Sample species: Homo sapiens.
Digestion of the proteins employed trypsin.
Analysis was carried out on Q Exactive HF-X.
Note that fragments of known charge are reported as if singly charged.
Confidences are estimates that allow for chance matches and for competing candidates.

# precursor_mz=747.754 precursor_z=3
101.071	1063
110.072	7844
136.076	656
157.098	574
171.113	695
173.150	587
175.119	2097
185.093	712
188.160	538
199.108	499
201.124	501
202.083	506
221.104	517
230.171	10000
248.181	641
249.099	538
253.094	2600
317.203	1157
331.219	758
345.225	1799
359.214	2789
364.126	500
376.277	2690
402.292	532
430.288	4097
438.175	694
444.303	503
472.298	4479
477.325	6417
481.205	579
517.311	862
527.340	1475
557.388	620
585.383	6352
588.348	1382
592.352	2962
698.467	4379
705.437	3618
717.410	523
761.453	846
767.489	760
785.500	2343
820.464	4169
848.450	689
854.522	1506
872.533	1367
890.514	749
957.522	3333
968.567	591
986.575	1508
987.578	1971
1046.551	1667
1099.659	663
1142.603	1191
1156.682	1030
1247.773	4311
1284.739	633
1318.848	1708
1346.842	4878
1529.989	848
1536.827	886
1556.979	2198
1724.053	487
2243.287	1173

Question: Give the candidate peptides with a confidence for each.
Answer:
1. (tmt)-ELILSSNIGQHDLDTK(tmt)	99%

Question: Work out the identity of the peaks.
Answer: 101.071 (Q immonium); 110.072 (H immonium); 171.113 (internal IG); 201.124 (internal LS); 202.083 (internal SN); 230.171 (whole tag); 253.094 (internal HD); 331.219 (a1); 359.214 (b1); 376.277 (y1); 438.175 (internal GQHD); 444.303 (a2); 472.298 (b2); 477.325 (y2); 481.205 (internal HDLD); 557.388 (a3); 585.383 (b3); 592.352 (y3); 698.467 (b4); 705.437 (y4); 767.489 (b5-H2O); 785.500 (b5); 820.464 (y5); 854.522 (b6-H2O); 872.533 (b6); 957.522 (y6); 968.567 (b7-H2O); 986.575 (b7); 1099.659 (b8); 1142.603 (y8); 1156.682 (b9); 1284.739 (b10); 1536.827 (b12)

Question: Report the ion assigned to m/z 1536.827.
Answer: Ion b12 is the peak at m/z 1536.827: the first 12 residues (ELILSSNIGQHD), charge 1+.

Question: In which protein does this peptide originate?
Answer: Translation initiation factor IF-3, mitochondrial (MTIF3, Q9H2K0), residues 160 to 175.

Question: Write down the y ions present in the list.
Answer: y1, y2, y3, y4, y5, y6 and y8.